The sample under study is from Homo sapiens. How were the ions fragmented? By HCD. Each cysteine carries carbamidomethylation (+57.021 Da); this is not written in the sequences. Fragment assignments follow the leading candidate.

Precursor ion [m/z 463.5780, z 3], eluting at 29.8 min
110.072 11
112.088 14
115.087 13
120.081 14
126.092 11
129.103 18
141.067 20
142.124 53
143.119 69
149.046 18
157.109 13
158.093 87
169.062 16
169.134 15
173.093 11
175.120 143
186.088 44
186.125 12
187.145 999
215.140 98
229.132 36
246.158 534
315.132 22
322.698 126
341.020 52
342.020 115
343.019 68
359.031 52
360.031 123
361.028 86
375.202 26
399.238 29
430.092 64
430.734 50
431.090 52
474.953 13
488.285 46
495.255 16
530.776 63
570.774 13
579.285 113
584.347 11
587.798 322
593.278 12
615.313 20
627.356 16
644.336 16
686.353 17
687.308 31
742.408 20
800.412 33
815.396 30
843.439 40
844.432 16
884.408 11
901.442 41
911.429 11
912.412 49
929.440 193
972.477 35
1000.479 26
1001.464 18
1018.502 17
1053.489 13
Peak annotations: 112.088 is immonium R-NH3, 157.109 is y(1)-H2O, 158.093 is y(1)-NH3, 175.120 is y(1), 186.088 is int NA, 187.145 is a(2), 215.140 is b(2), 229.132 is y(2)-NH3, 246.158 is y(2), 315.132 is int NAE, 322.698 is y(5)++, 375.202 is y(3), 399.238 is int RLE, 430.734 is y(7)++, 488.285 is y(4), 495.255 is y(8)++, 530.776 is y(9)++, 579.285 is y(10)-NH3++, 587.798 is y(10)++, 627.356 is y(5)-NH3, 644.336 is y(11)++, 843.439 is y(7)-NH3, 884.408 is b(8)-NH3, 901.442 is b(8), 972.477 is y(8)-NH3
Peptide candidates:
1. TINAETDRLEAR | 99%
Precursor error: +4.8 ppm; Matched intensity: 67%; Bond coverage: 10 of 11; Organism: Homo sapiens; Stretches of unproven order: T6-D7